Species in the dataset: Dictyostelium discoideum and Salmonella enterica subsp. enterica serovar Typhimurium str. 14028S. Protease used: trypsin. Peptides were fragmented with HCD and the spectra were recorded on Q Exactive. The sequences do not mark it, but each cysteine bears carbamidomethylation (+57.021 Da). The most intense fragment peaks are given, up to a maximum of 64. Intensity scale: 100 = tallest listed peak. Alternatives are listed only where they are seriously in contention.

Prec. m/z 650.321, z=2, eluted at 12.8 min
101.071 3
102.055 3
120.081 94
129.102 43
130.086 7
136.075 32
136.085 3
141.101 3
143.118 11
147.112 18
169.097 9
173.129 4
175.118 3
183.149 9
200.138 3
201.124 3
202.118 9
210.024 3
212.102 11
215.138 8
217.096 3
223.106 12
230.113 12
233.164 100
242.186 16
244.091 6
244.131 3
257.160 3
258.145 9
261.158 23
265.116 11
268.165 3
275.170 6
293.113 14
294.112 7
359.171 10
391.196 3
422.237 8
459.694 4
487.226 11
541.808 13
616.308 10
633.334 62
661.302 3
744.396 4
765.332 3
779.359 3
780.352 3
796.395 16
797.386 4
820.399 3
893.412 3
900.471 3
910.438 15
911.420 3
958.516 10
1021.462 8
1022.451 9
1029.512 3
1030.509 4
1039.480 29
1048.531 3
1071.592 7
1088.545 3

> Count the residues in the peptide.
10 residues.

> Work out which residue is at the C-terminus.
Lysine [K].

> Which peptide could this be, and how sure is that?
FIENYPNFQK 0.99

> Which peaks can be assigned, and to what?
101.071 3 immonium Q
102.055 3 immonium E
120.081 94 immonium F
129.102 43 y1-H2O
130.086 7 y1-NH3
136.075 32 immonium Y
136.085 3 none
141.101 3 none
143.118 11 none
147.112 18 y1
169.097 9 none
173.129 4 none
175.118 3 none
183.149 9 none
200.138 3 none
201.124 3 none
202.118 9 none
210.024 3 none
212.102 11 int(PN)
215.138 8 none
217.096 3 none
223.106 12 none
230.113 12 none
233.164 100 a2
242.186 16 none
244.091 6 int(EN)
244.131 3 none
257.160 3 y2-H2O
258.145 9 y2-NH3
261.158 23 b2
265.116 11 none
268.165 3 none
275.170 6 y2
293.113 14 none
294.112 7 none
359.171 10 int(PNF)
391.196 3 none
422.237 8 y3
459.694 4 none
487.226 11 int(PNFQ)
541.808 13 none
616.308 10 y5-NH3
633.334 62 y5
661.302 3 none
744.396 4 none
765.332 3 none
779.359 3 none
780.352 3 none
796.395 16 y6
797.386 4 none
820.399 3 none
893.412 3 y7-NH3
900.471 3 none
910.438 15 y7
911.420 3 none
958.516 10 none
1021.462 8 y8-H2O
1022.451 9 y8-NH3
1029.512 3 none
1030.509 4 none
1039.480 29 y8
1048.531 3 none
1071.592 7 none
1088.545 3 none

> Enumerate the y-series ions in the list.
y1, y2, y3, y5, y6, y7 and y8.

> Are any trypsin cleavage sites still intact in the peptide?
It has none.